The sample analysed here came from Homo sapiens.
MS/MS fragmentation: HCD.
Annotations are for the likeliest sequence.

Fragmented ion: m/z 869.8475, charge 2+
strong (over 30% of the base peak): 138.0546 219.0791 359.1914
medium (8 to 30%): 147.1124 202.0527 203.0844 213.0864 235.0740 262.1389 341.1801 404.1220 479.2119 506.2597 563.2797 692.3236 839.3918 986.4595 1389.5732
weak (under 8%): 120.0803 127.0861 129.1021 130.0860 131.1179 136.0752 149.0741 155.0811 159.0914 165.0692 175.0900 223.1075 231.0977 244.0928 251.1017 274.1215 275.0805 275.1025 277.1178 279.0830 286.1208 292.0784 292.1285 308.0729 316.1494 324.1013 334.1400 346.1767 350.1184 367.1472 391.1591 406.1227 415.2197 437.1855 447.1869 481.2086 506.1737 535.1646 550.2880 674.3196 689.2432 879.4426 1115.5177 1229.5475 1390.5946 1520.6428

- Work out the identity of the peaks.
  147.1124: y1+
262.1389: y2+
359.1914: y3+
506.2597: y4+
563.2797: y5+
692.3236: y6+
839.3918: y7+
986.4595: y8+
1229.5475: y10+
1389.5732: y11+
219.0791: b2+
350.1184: b3+
129.1021: y1-H2O+
130.0860: y1-NH3+
341.1801: y3-H2O+
674.3196: y6-H2O+
155.0811: b2-CH4SO+
286.1208: b3-CH4SO+
213.0864: int. PD
244.0928: int. NE
275.0805: int. C[Carbamidomethyl]N
277.1178: int. EF
279.0830: int. M[Oxidation]M
292.0784: int. MC[Carbamidomethyl]
334.1400: int. FEG
391.1591: int. NEF
404.1220: int. C[Carbamidomethyl]NE
406.1227: int. MC[Carbamidomethyl]N
481.2086: int. FFEG
535.1646: int. MC[Carbamidomethyl]NE
120.0803: imm. F

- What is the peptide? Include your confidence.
  AM[Oxidation]MC[Carbamidomethyl]NEFFEGFPDK
Conf.: 95%
Close rivals: AMM[Oxidation]C[Carbamidomethyl]NEFFEGFPDK (5%)
Same sequence; the site is what is uncertain.

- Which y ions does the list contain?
  y1, y2, y3, y4, y5, y6, y7, y8, y10 and y11.

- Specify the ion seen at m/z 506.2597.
  The m/z 506.2597 peak is y4+, meaning the last 4 residues (FPDK), charge 1+.